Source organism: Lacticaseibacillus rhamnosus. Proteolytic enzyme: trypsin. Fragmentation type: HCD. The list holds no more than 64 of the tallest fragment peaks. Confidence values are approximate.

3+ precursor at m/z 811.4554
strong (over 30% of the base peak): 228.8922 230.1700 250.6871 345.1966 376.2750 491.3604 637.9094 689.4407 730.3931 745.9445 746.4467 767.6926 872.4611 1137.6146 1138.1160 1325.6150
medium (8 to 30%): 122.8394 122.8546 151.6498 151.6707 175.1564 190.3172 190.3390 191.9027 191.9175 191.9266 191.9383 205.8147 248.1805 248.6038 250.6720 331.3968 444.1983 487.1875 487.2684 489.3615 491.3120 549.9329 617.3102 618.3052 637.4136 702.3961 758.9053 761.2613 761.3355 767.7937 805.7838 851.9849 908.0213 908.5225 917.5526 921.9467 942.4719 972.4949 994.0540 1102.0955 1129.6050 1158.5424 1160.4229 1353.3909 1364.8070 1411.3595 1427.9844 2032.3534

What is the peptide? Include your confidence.
(tmt)-DTGNLPDTDK(tmt)LDAQ(deam)IK(tmt) (0.98)

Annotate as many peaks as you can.
y7++ 637.9094
y9++ 13C 746.4467
whole tag 230.1700
y9++ 745.9445
b5+ 730.3931
b12++ 872.4611
y4+ 689.4407
b1+ 345.1966
y1+ 376.2750
y11++ 851.9849
b4+ 617.3102
b7+ 942.4719
b9+ 1158.5424
y12++ 908.5225
precursor-NH3+++ 805.7838
y6+ 917.5526
b14++ 972.4949
y14++ 994.0540
y2+ 489.3615
a5+ 702.3961

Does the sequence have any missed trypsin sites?
1 left uncut: after K10.

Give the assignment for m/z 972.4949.
The peak at m/z 972.4949 is b14++: the first 14 residues (DTGNLPDTDKLDAQ), charge 2+.

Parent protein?
ATP synthase subunit alpha (atpA, A0AAP8J1P8), residues 477 to 492.

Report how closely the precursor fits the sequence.
That is an error of +1.2 ppm, since the calculated m/z is 811.4544.